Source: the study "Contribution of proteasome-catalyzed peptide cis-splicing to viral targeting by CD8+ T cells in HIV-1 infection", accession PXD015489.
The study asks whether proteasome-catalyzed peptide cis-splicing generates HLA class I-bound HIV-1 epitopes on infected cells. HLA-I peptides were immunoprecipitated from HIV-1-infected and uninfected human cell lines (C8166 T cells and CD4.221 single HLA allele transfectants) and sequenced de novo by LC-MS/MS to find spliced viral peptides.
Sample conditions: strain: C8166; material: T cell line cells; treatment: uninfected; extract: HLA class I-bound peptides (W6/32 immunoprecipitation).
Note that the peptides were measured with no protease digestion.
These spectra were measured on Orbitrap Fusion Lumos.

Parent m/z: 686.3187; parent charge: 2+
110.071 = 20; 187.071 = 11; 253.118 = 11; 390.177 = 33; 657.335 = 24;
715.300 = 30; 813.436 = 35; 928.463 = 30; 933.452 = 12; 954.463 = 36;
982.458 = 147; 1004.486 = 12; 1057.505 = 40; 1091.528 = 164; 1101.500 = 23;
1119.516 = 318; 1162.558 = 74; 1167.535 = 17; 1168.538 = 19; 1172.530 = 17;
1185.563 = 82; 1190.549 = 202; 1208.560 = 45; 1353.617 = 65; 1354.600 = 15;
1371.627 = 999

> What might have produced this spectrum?
  GEQEDRPGLHAY - 0.99

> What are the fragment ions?
immonium H = 110.071 | b2 = 187.071 | y2 = 253.118 | y3 = 390.177 | y6 = 657.335 | b6 = 715.300 | y7 = 813.436 | y8 = 928.463 | a9 = 954.463 | b9 = 982.458 | y9 = 1057.505 | a10 = 1091.528 | b10-H2O = 1101.500 | b10 = 1119.516 | a11 = 1162.558 | y10-NH3 = 1168.538 | y10 = 1185.563 | b11 = 1190.549 | p = 1371.627

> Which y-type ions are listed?
y2, y3, y6, y7, y8, y9 and y10.

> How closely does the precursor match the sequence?
The theoretical value, m/z 686.3180, yields a relative error of +1.0 ppm.

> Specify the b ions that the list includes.
b2, b6, b9, b10 and b11.

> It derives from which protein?
Lymphocyte-specific protein 1 (LSP1, P33241), residues 114 to 125.